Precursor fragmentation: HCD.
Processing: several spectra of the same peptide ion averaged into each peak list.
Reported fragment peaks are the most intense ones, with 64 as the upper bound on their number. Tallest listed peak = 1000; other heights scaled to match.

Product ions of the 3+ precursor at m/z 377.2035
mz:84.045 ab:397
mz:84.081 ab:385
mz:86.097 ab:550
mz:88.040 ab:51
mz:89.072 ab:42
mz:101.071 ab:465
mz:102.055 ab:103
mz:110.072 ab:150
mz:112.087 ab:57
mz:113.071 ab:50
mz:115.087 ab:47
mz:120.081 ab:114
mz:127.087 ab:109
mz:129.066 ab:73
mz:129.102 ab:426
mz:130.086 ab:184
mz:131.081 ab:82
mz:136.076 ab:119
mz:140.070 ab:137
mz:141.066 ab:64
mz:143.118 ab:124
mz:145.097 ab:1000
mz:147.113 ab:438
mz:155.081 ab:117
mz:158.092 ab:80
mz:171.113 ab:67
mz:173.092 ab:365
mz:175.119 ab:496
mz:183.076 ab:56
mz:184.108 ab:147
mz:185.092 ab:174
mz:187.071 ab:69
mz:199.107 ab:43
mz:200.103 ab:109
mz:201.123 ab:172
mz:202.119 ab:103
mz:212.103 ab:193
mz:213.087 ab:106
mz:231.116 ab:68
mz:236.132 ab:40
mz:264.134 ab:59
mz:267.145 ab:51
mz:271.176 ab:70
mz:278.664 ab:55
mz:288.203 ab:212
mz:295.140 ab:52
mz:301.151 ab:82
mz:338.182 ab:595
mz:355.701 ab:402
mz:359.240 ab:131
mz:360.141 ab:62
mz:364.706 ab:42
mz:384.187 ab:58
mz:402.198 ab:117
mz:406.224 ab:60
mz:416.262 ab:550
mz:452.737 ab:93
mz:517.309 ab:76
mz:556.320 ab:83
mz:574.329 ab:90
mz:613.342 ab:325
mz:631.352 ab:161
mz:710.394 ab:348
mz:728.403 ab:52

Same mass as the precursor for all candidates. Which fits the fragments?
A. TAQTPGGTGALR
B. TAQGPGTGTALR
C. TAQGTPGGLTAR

TAQTPGGTGALR, candidate A.

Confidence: high, 99%
Matched peaks: a2 = 145.10, immonium L/I = 86.10, y4 = 416.26, y1 = 175.12, immonium Q = 101.07, y8-H2O 2+ = 355.70, immonium Q-NH3 = 84.05, b2 = 173.09, y8-H2O = 710.39, y7-H2O = 613.34, y2 = 288.20, internal PGG = 212.10, y7 = 631.35, y3 = 359.24, b4 = 402.20, b2-H2O = 155.08, internal AQ = 200.10, y6 = 574.33, y6-H2O = 556.32, b3 = 301.15, y1-NH3 = 158.09, y5 = 517.31, internal GA = 129.07, y2-NH3 = 271.18, internal TP-CO = 171.11, y9-H2O 2+ = 406.22, b4-H2O = 384.19, immonium R-NH3 = 112.09, y6-H2O 2+ = 278.66, y8 = 728.40, internal TP = 199.11, y8 2+ = 364.71